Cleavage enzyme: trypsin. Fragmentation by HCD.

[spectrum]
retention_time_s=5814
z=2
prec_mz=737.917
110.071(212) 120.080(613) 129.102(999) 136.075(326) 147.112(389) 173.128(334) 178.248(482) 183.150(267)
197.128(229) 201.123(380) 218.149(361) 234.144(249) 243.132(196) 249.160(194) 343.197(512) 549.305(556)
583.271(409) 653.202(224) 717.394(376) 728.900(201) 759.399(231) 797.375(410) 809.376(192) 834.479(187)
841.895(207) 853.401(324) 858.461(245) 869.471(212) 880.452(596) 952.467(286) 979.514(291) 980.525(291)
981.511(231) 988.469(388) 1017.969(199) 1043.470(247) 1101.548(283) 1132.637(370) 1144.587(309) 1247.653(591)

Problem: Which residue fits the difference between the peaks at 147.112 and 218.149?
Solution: The match is alanine (A): gap 71.037, residue mass 71.037.

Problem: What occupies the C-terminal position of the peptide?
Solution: The residue is lysine (K).

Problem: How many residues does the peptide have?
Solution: Its length is 13 residues.

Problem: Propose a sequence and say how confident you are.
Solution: KVN[+0.9840]GLQDIFQIAK, firm

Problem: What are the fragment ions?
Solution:
mz,ion
120.080,F immonium
129.102,y1-H2O
147.112,y1
201.123,y2-NH3
218.149,y2
343.197,b3
728.900,precursor-H2O^2
834.479,y7
869.471,b8
1132.637,y10
1144.587,b10
1247.653,y11

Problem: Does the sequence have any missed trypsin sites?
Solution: Uncut after K1; total 1.

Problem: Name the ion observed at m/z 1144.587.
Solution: Peak at m/z 1144.587, assigned b10: the first 10 residues (KVNGLQDIFQ), charge 1+.

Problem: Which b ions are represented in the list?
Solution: b3, b8 and b10.